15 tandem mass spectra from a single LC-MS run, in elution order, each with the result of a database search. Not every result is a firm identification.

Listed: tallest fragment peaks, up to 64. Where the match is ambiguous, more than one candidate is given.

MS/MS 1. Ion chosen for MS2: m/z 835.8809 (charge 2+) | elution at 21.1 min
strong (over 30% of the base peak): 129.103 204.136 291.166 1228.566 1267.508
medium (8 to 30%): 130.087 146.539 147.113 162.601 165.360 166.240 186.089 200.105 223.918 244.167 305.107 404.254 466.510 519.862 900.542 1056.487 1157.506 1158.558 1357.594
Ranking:
#1 GAANEATSGNLGSDISGK, carrying a sodium ion in place of a proton (+21.982 Da) at an undetermined site - 0.40
Precursor neutral mass: 1669.747 Da
Labelled peaks:
* 129.103 = y1-H2O
* 130.087 = y1-NH3
* 147.113 = y1
* 186.089 = internal-AN
* 200.105 = b3
* 204.136 = y2
* 291.166 = y3
* 404.254 = y4
* 1056.487 = y11
* 1228.566 = y13
* 1267.508 = b14
* 1357.594 = y14

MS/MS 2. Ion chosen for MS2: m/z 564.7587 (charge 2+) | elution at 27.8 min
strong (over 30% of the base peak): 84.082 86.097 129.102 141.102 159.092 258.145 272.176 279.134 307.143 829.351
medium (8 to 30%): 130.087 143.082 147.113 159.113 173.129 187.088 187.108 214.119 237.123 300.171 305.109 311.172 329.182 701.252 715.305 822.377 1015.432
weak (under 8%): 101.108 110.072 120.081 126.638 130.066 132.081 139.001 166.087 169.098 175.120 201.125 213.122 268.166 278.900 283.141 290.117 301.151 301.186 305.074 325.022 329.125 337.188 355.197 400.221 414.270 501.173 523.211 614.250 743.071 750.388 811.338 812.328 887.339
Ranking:
#1 LWNTLGDC[+57.0215]K, carrying a sodium ion in place of a proton (+21.982 Da) at an undetermined site - 0.90
Source protein: Guanine nucleotide-binding protein subunit beta-like protein (SMACR_07639, A0A8S9A073)
Precursor neutral mass: 1127.503 Da
Labelled peaks:
* 84.082 = K-NH3 immonium
* 86.097 = L/I immonium
* 101.108 = K immonium
* 129.102 = y1-H2O
* 130.087 = y1-NH3
* 147.113 = y1
* 159.092 = W immonium
* 272.176 = a2
* 290.117 = y2-NH3
* 300.171 = b2
* 307.143 = y2
* 311.172 = internal-NTL-H2O
* 329.182 = internal-NTL
* 501.173 = y4
* 614.250 = y5
* 715.305 = y6
* 811.338 = y7-H2O
* 812.328 = y7-NH3
* 822.377 = b7
* 829.351 = y7
* 1015.432 = y8

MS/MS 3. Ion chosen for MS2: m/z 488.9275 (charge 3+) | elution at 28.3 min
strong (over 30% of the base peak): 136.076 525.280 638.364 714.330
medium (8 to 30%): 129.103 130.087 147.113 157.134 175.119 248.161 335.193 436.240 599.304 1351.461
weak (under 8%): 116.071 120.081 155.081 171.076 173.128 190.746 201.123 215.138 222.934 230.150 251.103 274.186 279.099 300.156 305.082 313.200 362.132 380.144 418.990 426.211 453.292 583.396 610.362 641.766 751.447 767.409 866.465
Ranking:
#1 VGRPDLLDYTSTK - 0.99
Modified residues: none
Error: -0.9 ppm
Source protein: Oxidoreductase (SMACR_08481, A0A8S8ZJW1)
Precursor neutral mass: 1463.761 Da
Labelled peaks:
* 116.071 = y2-NH3(2+)
* 129.103 = a2
* 130.087 = y1-NH3
* 136.076 = Y immonium
* 147.113 = y1
* 230.150 = y2-H2O
* 248.161 = y2
* 251.103 = internal-DY-CO
* 279.099 = internal-DY
* 300.156 = y5(2+)
* 313.200 = b3
* 335.193 = y3
* 362.132 = internal-DYT-H2O
* 380.144 = internal-DYT
* 426.211 = internal-GRPD
* 436.240 = y4
* 525.280 = b5
* 599.304 = y5
* 638.364 = b6
* 714.330 = y6
* 751.447 = b7
* 866.465 = b8

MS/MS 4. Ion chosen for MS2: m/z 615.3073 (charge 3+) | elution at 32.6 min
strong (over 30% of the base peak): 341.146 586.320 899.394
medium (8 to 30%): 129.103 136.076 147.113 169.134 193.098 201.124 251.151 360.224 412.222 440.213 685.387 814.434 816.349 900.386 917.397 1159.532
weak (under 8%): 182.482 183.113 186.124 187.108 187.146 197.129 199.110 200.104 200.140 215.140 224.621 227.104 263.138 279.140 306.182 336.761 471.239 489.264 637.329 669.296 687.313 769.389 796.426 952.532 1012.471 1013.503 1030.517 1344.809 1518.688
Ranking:
#1 YIH[+57.0215]SEETLEVPENVK - 0.45
#2 [+57.0215]-YIHSEETLEVPENVK - 0.25
Too few site-determining ions to place the modification firmly.
Precursor neutral mass: 1842.900 Da
Labelled peaks under the best match:
* 129.103 = y1-H2O
* 136.076 = Y immonium
* 147.113 = y1
* 169.134 = internal-VP-CO
* 187.146 = internal-TL-CO
* 197.129 = internal-VP
* 199.110 = internal-PE-CO
* 215.140 = internal-TL
* 227.104 = internal-PE
* 341.146 = internal-PEN
* 360.224 = y3
* 440.213 = internal-VPEN
* 471.239 = b3
* 489.264 = y4
* 586.320 = y5
* 669.296 = b5-H2O
* 685.387 = y6
* 687.313 = b5
* 796.426 = y7-H2O
* 814.434 = y7
* 816.349 = b6
* 899.394 = b7-H2O
* 917.397 = b7
* 1012.471 = b8-H2O
* 1159.532 = b9

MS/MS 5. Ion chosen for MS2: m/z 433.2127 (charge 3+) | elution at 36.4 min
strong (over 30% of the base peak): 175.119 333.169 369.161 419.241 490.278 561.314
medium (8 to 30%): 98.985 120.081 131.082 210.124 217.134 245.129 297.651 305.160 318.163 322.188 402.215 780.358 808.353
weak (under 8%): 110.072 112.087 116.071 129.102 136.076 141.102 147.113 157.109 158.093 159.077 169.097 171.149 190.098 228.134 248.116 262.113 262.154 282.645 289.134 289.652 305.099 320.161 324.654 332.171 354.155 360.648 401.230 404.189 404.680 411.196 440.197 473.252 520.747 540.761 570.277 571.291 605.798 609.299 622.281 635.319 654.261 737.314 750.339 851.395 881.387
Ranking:
#1 SAVVQVDAAPFR + a calcium ion in place of two protons (+37.947 Da) (site open) - 0.90
Source protein: 40S ribosomal protein S8 (SMACR_06264, A0A8S8ZEW7)
Precursor neutral mass: 1296.616 Da
Labelled peaks:
* 112.087 = R-NH3 immonium
* 120.081 = F immonium
* 131.082 = a2
* 141.102 = internal-AP-CO
* 157.109 = y1-H2O
* 158.093 = y1-NH3
* 159.077 = b2
* 169.097 = internal-AP
* 175.119 = y1
* 210.124 = y3(2+)
* 217.134 = internal-PF-CO
* 228.134 = internal-VQ
* 245.129 = internal-PF
* 305.160 = y2-NH3
* 322.188 = y2
* 401.230 = y3-H2O
* 402.215 = y3-NH3
* 419.241 = y3
* 473.252 = y4-NH3
* 490.278 = y4
* 520.747 = y9(2+)
* 561.314 = y5
* 570.277 = y10(2+)
* 605.798 = y11(2+)
* 737.314 = b7
* 780.358 = a8
* 808.353 = b8

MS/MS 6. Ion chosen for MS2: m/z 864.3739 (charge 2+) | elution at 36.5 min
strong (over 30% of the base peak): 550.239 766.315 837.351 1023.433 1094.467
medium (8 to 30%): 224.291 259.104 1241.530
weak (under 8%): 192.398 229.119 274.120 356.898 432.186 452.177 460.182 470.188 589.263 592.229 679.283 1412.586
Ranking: none found
Precursor neutral mass: 1726.733 Da

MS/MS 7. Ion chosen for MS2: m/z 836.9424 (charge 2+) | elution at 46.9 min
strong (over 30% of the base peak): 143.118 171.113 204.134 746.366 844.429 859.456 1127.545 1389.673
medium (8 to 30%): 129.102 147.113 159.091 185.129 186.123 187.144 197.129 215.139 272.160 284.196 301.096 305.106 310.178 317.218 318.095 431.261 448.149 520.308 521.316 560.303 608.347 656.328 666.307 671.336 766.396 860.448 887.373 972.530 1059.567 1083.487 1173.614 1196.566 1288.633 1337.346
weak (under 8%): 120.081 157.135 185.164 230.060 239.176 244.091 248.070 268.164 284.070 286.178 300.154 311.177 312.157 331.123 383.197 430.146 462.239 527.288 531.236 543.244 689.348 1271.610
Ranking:
#1 VALTDNSIIE[+57.0215]ENLGK - 0.70
Precursor neutral mass: 1671.870 Da
Labelled peaks:
* 129.102 = y1-H2O
* 143.118 = a2
* 147.113 = y1
* 157.135 = internal-AL-CO
* 171.113 = b2
* 185.129 = internal-AL
* 186.123 = y2-H2O
* 187.144 = internal-LT-CO
* 197.129 = internal-LT-H2O
* 204.134 = y2
* 215.139 = internal-LT
* 244.091 = internal-EN
* 268.164 = internal-ALT-H2O
* 272.160 = internal-IE[+57.0215]-CO
* 284.196 = b3
* 286.178 = internal-ALT
* 300.154 = internal-IE[+57.0215]
* 317.218 = y3
* 331.123 = internal-TDN
* 431.261 = y4
* 543.244 = internal-IE[+57.0215]EN
* 560.303 = y5
* 746.366 = y6
* 859.456 = y7
* 972.530 = y8
* 1059.567 = y9
* 1173.614 = y10
* 1271.610 = y11-NH3
* 1288.633 = y11
* 1389.673 = y12

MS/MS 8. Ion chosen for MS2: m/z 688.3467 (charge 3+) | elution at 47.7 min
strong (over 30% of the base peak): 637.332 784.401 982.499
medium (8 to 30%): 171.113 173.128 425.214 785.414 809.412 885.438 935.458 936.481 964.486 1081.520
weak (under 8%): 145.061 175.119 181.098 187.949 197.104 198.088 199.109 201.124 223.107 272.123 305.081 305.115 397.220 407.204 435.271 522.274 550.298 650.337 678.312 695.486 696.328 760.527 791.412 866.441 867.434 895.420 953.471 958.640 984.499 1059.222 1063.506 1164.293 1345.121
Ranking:
#1 SLSHPSSLGSQPTFSS[+27.9949]LFR - 0.85
Modified residues: formylation on S16
Error: +3.1 ppm
Source protein: SHSP domain-containing protein (SMACR_09240, A0A8S8ZPG0)
Precursor neutral mass: 2062.018 Da
Labelled peaks:
* 145.061 = internal-GS
* 171.113 = internal-LG
* 173.128 = a2
* 175.119 = y1
* 181.098 = internal-PT-H2O
* 199.109 = internal-PT
* 201.124 = b2
* 272.123 = internal-PSS
* 397.220 = a4
* 407.204 = b4-H2O
* 425.214 = b4
* 435.271 = y3
* 522.274 = b5
* 550.298 = y4
* 637.332 = y5
* 678.312 = b7-H2O
* 696.328 = b7
* 784.401 = y6
* 791.412 = b8-H2O
* 809.412 = b8
* 866.441 = b9
* 867.434 = y7-H2O
* 885.438 = y7
* 935.458 = b10-H2O
* 953.471 = b10
* 964.486 = y8-H2O
* 982.499 = y8
* 1063.506 = b11-H2O
* 1081.520 = b11

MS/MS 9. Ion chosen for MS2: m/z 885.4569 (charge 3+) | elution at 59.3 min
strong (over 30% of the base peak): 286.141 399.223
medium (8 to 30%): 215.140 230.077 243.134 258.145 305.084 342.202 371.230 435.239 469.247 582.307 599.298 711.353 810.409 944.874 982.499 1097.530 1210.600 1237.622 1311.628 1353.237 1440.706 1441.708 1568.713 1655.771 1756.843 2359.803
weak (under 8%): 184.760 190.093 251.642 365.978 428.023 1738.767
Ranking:
#1 GVEIISGLQTSQETLDTAVEFC[+57.0215]KK picked at isotope +1 - 0.98
Modified residues: carbamidomethylation on C22
Source protein: 3-hydroxybutyryl-CoA dehydrogenase (SMACR_07053, A0A8S8ZZ37)
Precursor neutral mass: 2653.349 Da (M+1 peak)
Labelled peaks:
* 215.140 = internal-TL
* 243.134 = internal-EI
* 258.145 = a3
* 286.141 = b3
* 342.202 = internal-VEI
* 371.230 = a4
* 399.223 = b4
* 435.239 = y3
* 582.307 = y4
* 711.353 = y5
* 810.409 = y6
* 982.499 = y8
* 1097.530 = y9
* 1210.600 = y10
* 1440.706 = y12
* 1441.708 = y12+i
* 1756.843 = y15

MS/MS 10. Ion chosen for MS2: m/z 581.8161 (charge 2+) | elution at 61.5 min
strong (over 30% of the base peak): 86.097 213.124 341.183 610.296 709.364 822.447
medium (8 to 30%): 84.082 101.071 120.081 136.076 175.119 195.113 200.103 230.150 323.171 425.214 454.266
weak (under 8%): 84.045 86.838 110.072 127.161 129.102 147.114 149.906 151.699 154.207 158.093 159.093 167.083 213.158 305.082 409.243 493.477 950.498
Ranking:
#1 [+27.9949]-IAQLVGQSYR - 0.85
Modified residues: formylation on the N-terminus
Error: +2.9 ppm
Source protein: Eukaryotic translation initiation factor 3 subunit K (SMACR_06053, A0A8S8ZHC4)
Precursor neutral mass: 1161.618 Da
Labelled peaks:
* 84.045 = Q-NH3 immonium
* 86.097 = L/I immonium
* 101.071 = Q immonium
* 136.076 = Y immonium
* 158.093 = y1-NH3
* 175.119 = y1
* 195.113 = b2-H2O
* 200.103 = internal-AQ
* 213.124 = b2
* 213.158 = internal-LV
* 323.171 = b3-H2O
* 341.183 = b3
* 425.214 = y3
* 454.266 = b4
* 610.296 = y5
* 709.364 = y6
* 822.447 = y7
* 950.498 = y8

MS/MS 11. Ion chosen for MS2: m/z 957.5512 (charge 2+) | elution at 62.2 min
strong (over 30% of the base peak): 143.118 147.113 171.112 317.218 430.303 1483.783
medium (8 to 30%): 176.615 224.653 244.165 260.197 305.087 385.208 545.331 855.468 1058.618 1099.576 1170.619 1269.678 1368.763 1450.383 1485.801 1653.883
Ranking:
#1 AVVDLSNRPFAVVDLGLK picked at isotope +1 - 0.99
Modified residues: none
Source protein: Imidazoleglycerol-phosphate dehydratase (SMACR_03994, A0A8S8ZKN6)
Precursor neutral mass: 1913.088 Da (M+1 peak)
Labelled peaks:
* 143.118 = a2
* 147.113 = y1
* 171.112 = b2
* 260.197 = y2
* 317.218 = y3
* 385.208 = b4
* 430.303 = y4
* 545.331 = y5
* 855.468 = b8
* 1058.618 = y10
* 1099.576 = b10
* 1170.619 = b11
* 1269.678 = b12
* 1368.763 = b13
* 1483.783 = b14
* 1653.883 = b16

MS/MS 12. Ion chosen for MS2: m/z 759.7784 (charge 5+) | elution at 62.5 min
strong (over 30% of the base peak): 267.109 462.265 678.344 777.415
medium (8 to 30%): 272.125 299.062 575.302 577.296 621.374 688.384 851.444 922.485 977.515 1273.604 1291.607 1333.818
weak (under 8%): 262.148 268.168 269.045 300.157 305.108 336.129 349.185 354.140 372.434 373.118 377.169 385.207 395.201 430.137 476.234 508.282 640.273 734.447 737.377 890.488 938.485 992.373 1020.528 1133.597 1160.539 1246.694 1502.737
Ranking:
#1 EHSPNEGKGEIIPIGPC[+57.0215]DVTDKDSLQSLVTDLSSR picked at isotope +1 - 0.85
Modified residues: carbamidomethylation on C17
Source protein: Uncharacterized protein (SMACR_08508, A0A8S8ZRS7)
Precursor neutral mass: 3793.856 Da (M+1 peak)
Labelled peaks:
* 262.148 = y2
* 267.109 = b2
* 300.157 = internal-GEI
* 336.129 = b3-H2O
* 349.185 = y3
* 354.140 = b3
* 373.118 = internal-PC[+57.0215]D
* 430.137 = internal-GPC[+57.0215]D
* 462.265 = y4
* 577.296 = y5
* 640.273 = internal-PIGPC[+57.0215]D
* 678.344 = y6
* 777.415 = y7
* 890.488 = y8
* 977.515 = y9
* 1160.539 = b11-H2O
* 1273.604 = b12-H2O
* 1291.607 = b12

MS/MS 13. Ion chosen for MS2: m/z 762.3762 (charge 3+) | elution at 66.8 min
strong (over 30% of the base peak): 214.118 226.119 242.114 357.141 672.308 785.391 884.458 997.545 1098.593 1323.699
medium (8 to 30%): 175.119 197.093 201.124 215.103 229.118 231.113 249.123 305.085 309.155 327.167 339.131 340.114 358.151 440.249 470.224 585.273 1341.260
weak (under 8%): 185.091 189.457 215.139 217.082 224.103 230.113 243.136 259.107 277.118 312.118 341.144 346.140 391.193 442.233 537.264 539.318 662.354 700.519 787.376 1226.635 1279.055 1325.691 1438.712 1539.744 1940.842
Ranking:
#1 [+27.9949]-NVDIEFTDPQTLVISGHSER - 0.80
Precursor neutral mass: 2284.107 Da
Labelled peaks:
* 175.119 = y1
* 201.124 = internal-IS
* 214.118 = a2
* 215.103 = internal-VD
* 215.139 = internal-TL
* 217.082 = internal-TD
* 224.103 = b2-H2O
* 226.119 = internal-PQ
* 229.118 = internal-DI
* 230.113 = internal-QT
* 231.113 = internal-FT-H2O
* 242.114 = b2
* 243.136 = internal-IE
* 249.123 = internal-FT
* 259.107 = internal-EF-H2O
* 277.118 = internal-EF
* 309.155 = internal-PQT-H2O
* 327.167 = internal-PQT
* 339.131 = b3-H2O
* 340.114 = b3-NH3
* 341.144 = internal-DPQ
* 357.141 = b3
* 391.193 = y3
* 440.249 = internal-PQTL
* 442.233 = a4
* 470.224 = b4
* 539.318 = internal-PQTLV
* 585.273 = y5
* 662.354 = y12(2+)
* 672.308 = y6
* 785.391 = y7
* 884.458 = y8
* 997.545 = y9
* 1098.593 = y10
* 1226.635 = y11
* 1323.699 = y12
* 1438.712 = y13

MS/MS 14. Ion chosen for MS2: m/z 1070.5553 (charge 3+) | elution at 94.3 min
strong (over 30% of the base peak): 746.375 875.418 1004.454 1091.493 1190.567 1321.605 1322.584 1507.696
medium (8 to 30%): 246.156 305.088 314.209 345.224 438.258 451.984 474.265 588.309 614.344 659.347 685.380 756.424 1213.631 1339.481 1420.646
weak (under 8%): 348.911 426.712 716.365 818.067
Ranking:
#1 VITSGGVAAGLDATLYLVSVMVSEESANEVAR picked at isotope +1 - 0.99
Modified residues: none
Source protein: DJ-1/PfpI domain-containing protein (SMACR_00892, A0A8S8ZPG9)
Precursor neutral mass: 3208.644 Da (M+1 peak)
Labelled peaks:
* 246.156 = y2
* 314.209 = b3
* 345.224 = y3
* 474.265 = y4
* 588.309 = y5
* 614.344 = b7
* 659.347 = y6
* 685.380 = b8
* 746.375 = y7
* 756.424 = b9
* 875.418 = y8
* 1004.454 = y9
* 1091.493 = y10
* 1190.567 = y11
* 1213.631 = b14
* 1321.605 = y12
* 1420.646 = y13
* 1507.696 = y14

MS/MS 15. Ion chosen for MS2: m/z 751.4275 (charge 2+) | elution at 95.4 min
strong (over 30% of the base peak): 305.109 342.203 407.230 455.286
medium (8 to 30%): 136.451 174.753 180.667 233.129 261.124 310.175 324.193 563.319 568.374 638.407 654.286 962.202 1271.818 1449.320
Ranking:
#1 [+27.9949]-ISILLEELGVPYK - 0.90
Modified residues: formylation on the N-terminus
Error: -2.3 ppm
Source protein: Glutathione S-transferase (SMACR_04477, A0A8S9A1Q6)
Precursor neutral mass: 1500.840 Da
Labelled peaks:
* 233.129 = internal-PY-CO
* 261.124 = internal-PY
* 310.175 = y2
* 324.193 = b3-H2O
* 342.203 = b3
* 407.230 = y3
* 455.286 = b4
* 563.319 = y5
* 568.374 = b5

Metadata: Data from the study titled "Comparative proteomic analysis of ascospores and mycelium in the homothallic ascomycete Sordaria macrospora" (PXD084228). Organism: Sordaria macrospora. Experimental condition: genotype: wild type; medium: SWG medium. The sample was digested using trypsin. MS2 spectra: HCD, acquired on Q Exactive HF.